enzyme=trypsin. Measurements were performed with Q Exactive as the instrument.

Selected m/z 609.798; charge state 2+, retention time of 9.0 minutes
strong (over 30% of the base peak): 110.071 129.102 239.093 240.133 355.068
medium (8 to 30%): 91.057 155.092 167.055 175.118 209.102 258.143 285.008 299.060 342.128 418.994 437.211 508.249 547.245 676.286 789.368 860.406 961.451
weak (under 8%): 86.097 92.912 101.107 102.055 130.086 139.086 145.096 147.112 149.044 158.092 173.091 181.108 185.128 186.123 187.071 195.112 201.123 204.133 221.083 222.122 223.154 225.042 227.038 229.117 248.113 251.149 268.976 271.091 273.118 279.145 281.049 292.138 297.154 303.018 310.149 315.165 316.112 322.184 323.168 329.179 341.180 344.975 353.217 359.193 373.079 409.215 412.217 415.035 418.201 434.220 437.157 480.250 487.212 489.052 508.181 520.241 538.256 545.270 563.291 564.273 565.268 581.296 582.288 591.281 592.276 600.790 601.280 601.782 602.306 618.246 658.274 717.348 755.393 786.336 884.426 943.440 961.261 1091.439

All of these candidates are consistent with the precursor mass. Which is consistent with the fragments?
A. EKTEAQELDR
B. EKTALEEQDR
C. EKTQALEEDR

B, namely EKTALEEQDR. b and y ions matched in the spectrum: 6 for A, 9 for B and 6 for C.

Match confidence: 99%
Peaks accounted for:
  86.097 imm(L/I)
  101.107 imm(K)
  102.055 a1
  158.092 y1-NH3
  175.118 y1
  240.133 b2-H2O
  258.143 b2
  273.118 y2-NH3
  341.180 b3-H2O
  359.193 b3
  412.217 b4-H2O
  418.201 y3
  547.245 y4
  600.790 parent-H2O 2+
  601.280 parent-NH3 2+
  601.782 parent-NH3 2+ 13C
  658.274 y5-H2O
  676.286 y5
  789.368 y6
  860.406 y7
  943.440 y8-H2O
  961.451 y8